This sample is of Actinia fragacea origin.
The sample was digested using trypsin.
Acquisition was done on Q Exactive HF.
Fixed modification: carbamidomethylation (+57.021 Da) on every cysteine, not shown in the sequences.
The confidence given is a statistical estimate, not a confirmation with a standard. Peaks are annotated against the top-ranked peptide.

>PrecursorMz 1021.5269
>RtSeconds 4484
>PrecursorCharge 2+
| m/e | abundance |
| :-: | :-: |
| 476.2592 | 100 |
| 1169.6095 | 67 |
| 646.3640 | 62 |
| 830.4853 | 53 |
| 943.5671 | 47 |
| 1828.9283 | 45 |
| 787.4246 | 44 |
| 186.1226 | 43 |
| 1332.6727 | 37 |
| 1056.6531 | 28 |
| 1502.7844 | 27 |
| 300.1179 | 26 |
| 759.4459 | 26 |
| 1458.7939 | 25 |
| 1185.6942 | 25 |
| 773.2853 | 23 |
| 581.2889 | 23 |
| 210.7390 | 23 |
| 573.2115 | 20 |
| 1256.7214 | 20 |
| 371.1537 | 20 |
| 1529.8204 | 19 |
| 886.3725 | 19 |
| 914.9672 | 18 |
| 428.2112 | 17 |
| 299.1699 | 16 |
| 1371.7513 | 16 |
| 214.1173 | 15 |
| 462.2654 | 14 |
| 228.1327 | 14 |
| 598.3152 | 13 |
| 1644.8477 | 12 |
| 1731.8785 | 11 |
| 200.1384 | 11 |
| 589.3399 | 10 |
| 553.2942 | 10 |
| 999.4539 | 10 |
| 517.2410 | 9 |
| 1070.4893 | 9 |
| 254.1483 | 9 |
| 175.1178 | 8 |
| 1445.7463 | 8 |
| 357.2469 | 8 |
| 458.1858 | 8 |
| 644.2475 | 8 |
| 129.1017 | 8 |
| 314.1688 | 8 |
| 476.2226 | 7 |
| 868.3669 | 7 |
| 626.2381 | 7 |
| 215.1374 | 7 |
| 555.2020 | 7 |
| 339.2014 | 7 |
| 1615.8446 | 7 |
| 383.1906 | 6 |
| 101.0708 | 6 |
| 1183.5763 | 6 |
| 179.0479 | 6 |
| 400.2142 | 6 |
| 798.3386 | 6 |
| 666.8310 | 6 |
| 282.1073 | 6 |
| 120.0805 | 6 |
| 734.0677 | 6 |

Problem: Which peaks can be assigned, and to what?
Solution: {"175.1178": "y1", "476.2592": "y4", "589.3399": "y5", "646.3640": "y6", "759.4459": "y7", "830.4853": "y8", "943.5671": "y9", "1056.6531": "y10", "1185.6942": "y11", "1256.7214": "y12", "1371.7513": "y13", "1458.7939": "y14", "1529.8204": "y15", "1644.8477": "y16", "1731.8785": "y17", "1828.9283": "y18", "914.9672": "y18²⁺", "214.1173": "b2", "186.1226": "a2", "282.1073": "internal-PSD-H2O", "300.1179": "internal-PSD", "314.1688": "internal-AEI", "371.1537": "internal-PSDA", "458.1858": "internal-PSDAS", "573.2115": "internal-PSDASD", "120.0805": "imm F"}

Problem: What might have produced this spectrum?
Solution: NVPSDASDAEIIALGIPFGR
Probability: 99%

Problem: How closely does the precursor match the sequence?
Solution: We calculate m/z 1021.5313, so the error is -4.3 ppm.